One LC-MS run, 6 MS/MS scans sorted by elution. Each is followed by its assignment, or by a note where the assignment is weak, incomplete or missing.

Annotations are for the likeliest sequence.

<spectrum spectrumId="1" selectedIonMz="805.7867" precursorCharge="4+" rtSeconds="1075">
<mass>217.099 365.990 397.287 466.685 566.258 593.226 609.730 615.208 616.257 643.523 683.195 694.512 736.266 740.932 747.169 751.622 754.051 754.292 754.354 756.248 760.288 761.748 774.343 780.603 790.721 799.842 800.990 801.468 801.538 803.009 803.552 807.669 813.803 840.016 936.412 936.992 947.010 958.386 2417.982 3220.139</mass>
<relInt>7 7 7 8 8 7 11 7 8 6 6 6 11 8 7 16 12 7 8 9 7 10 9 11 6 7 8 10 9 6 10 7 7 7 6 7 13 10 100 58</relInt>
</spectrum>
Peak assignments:
y7 2+: 466.69
y10 2+: 609.73
b13 2+: 761.75
b7-H3PO4: 736.27
prec-NH3 4+: 801.54
prec: 3220.14
Peptide call: HNQGDS[Phospho]DDDVEETHPMDGNDSDY[Phospho]DPKK, possible; else HNQGDSDDDVEET[Phospho]HPMDGNDSDY[Phospho]DPKK, unlikely; else HNQGDS[Phospho]DDDVEETHPMDGNDS[Phospho]DYDPKK, unlikely
Positional isomers that this scan does not fully resolve.
Precursor neutral mass: 3219.118 Da

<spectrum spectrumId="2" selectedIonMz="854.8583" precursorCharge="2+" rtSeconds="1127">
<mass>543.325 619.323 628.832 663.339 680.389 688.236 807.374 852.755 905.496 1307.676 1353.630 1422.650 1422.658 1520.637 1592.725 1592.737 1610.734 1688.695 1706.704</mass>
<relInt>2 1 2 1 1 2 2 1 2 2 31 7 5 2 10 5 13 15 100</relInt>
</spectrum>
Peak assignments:
y5: 543.33
y6: 680.39
y8: 905.50
y12: 1353.63
y13: 1520.64
y13-H3PO4: 1422.65
Peptide call: TSS[Phospho]PPSS[Phospho]PQHSPALR, likely; else TSS[Phospho]PPS[Phospho]SPQHSPALR, unlikely
Positional isomers that this scan does not fully resolve.
Precursor neutral mass: 1707.702 Da

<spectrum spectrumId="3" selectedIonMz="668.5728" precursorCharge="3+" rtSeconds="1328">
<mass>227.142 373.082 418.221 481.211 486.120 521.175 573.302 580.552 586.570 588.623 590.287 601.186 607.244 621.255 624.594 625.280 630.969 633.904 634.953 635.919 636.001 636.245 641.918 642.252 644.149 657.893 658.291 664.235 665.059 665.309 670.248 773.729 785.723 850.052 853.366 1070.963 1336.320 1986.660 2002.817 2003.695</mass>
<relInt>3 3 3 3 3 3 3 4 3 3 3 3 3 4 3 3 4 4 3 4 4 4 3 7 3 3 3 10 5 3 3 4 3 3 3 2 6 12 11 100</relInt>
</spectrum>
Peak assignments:
y3: 418.22
y6 2+: 521.18
y7 2+: 601.19
prec-H3PO4 3+: 635.92
prec: 2003.70
Peptide call: C[Carbamidomethyl]IRDEEC[Carbamidomethyl]Y[Phospho]Y[Phospho]HWGR, probable
Elemental formula: C79H112N24O30P2S2; Precursor neutral mass: 2002.697 Da

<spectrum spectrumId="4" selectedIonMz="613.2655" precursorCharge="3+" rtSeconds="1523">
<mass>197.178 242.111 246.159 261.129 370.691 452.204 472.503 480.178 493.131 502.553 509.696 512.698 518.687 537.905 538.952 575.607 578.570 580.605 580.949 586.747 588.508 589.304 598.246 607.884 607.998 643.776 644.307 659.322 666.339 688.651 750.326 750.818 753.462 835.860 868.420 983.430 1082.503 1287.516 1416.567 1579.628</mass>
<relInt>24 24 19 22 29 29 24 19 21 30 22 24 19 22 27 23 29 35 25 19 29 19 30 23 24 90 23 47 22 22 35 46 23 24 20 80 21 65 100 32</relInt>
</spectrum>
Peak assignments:
y2: 246.16
y5: 589.30
b6: 666.34
b8: 868.42
b9: 983.43
b10: 1082.50
y12-H3PO4 2+: 643.78
prec-H3PO4 3+: 580.61
Peptide call: KIPDPDSDDVS[Phospho]EVDAR, probable
Elemental formula: C72H117N20O34P; Precursor neutral mass: 1836.775 Da

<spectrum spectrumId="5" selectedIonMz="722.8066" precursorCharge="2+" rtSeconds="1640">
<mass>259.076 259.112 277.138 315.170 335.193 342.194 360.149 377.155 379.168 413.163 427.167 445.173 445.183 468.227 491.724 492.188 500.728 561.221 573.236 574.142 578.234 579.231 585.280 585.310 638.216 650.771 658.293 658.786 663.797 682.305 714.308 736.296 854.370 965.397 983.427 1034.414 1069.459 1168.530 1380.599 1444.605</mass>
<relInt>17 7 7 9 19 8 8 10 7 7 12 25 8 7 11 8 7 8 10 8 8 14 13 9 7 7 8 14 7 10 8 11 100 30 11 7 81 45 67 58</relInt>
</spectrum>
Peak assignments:
y3: 335.19
y6: 854.37
y8: 1069.46
y9: 1168.53
y7-NH3: 965.40
b2-H2O: 259.08
b4-H2O: 445.17
b5-H2O: 573.24
b6-H2O: 736.30
prec: 1444.61
Peptide call: EM[Oxidation]VSQYLY[Phospho]TSK, likely; else EM[Oxidation]VSQY[Phospho]LYTSK, unlikely
Positional isomers that this scan does not fully resolve.
Precursor neutral mass: 1443.599 Da

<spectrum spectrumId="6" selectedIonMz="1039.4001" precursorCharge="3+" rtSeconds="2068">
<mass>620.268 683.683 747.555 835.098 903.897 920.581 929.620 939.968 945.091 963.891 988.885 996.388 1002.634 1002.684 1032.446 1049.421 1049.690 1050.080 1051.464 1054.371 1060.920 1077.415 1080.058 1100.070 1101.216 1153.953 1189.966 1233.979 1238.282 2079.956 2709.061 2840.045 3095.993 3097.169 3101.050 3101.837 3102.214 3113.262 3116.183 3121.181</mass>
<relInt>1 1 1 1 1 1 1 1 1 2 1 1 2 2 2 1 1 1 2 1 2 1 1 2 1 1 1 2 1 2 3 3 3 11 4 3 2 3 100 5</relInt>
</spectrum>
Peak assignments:
y20 2+: 1060.92
y22 2+: 1153.95
y26: 2709.06
y27: 2840.05
y28 3+: 996.39
b23 2+: 1233.98
b18-H2O 2+: 1054.37
prec: 3116.18
Peptide call: EFMEDSAGEGATEFHDY[Phospho]EGGGIGEGEGMK, possible
Precursor neutral mass: 3115.178 Da

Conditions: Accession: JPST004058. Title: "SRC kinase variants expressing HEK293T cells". Organism of origin: Homo sapiens. Protein digestion was performed with trypsin.